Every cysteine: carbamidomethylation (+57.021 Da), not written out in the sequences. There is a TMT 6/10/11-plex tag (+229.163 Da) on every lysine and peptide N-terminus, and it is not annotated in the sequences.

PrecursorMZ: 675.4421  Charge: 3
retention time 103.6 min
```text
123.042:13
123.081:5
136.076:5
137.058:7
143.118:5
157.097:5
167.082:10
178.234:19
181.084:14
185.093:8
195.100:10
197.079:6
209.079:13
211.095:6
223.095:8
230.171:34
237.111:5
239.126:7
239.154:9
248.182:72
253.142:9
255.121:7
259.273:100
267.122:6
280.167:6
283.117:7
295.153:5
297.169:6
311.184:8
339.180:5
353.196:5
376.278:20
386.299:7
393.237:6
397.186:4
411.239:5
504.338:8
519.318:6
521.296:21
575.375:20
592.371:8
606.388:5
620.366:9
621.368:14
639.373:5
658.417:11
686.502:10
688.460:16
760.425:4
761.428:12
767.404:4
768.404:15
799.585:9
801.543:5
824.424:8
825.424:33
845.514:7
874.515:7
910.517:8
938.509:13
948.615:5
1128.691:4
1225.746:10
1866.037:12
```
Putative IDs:
  VKLPPMSVVLLTLR, probability 90%
PTMs: only the fixed ones | Elemental formula: C89[13C]8H172N20[15N]2O21S | Error: +2.3 ppm | Bonds covered: 4 of 13 | Protein match: Intracellular exo-alpha-L-arabinofuranosidase 2 (abf2, P94552) | Organism: Bacillus subtilis
Annotated peaks: 1128.691 = y10; 1225.746 = y11 +P; 686.502 = b2 +VK; 799.585 = b3 +L; 606.388 = b7++; 230.171 = tag ion

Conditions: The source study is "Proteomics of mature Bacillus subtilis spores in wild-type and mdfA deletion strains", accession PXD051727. Source organism: Bacillus subtilis PY79. Sample conditions: strain: PY79; material: mature spores; extract: high pH reversed-phase peptide fraction; fraction: 8. Digested with trypsin. Mass spectrometer used: Orbitrap Fusion.